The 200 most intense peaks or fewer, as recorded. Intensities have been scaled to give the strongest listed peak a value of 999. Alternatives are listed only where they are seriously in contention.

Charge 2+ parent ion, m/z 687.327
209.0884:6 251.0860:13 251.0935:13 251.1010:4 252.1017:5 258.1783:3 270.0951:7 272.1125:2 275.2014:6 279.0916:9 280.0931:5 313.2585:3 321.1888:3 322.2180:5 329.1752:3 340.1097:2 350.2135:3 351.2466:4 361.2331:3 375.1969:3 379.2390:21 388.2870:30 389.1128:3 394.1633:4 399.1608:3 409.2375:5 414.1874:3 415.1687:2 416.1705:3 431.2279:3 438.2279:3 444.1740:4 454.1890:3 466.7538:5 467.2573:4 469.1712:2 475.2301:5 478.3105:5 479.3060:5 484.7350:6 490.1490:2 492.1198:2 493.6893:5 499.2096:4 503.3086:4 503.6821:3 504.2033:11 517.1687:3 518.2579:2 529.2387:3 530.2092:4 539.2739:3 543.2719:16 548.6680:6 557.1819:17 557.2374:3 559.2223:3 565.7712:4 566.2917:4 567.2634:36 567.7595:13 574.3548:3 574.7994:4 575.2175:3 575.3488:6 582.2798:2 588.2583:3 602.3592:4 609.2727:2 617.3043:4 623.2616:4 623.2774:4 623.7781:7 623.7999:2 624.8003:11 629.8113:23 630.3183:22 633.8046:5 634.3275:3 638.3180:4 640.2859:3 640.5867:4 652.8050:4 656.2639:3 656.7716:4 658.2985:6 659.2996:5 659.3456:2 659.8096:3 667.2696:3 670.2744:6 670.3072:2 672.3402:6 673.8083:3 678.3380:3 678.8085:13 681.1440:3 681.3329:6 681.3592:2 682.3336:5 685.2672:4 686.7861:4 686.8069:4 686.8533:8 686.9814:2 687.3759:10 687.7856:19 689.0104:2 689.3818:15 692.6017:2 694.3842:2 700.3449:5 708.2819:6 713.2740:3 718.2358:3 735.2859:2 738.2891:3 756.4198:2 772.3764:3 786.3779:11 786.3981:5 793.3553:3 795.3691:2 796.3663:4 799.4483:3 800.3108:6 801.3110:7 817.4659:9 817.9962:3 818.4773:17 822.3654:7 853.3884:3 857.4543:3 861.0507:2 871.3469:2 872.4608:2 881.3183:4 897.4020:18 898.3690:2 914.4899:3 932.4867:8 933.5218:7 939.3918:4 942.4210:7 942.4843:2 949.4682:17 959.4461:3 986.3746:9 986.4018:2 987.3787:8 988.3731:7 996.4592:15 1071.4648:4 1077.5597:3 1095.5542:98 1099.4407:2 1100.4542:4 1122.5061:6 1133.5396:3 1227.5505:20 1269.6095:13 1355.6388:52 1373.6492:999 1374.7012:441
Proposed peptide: DYYDKDADLKK (90%)
Molecular formula: C61H92N14O22
Calculated monoisotopic mass: 1372.6511 Da
Backbone bonds with an ion: 9 of 10
Order not shown by the fragments: none
Explained peaks:
a2+	251.1010
y2-NH3+	258.1783
y2+	275.2014
b2+	279.0916
y3+	388.2870
y7++	409.2375
y8++	466.7538
y8++ iso1	467.2573
b8++	493.6893
y4+	503.3086
y9-H2O++	539.2739
b4+	557.1819
y5+	574.3548
y10++	629.8113
y10++ iso1	630.3183
b5-H2O+	667.2696
precursor-NH3++	678.8085
y6+	689.3818
y7+	817.4659
y8-H2O+	914.4899
y8+	932.4867
y9+	1095.5542
b9+	1099.4407
precursor+	1373.6492

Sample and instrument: Proteins were subjected to digestion with trypsin.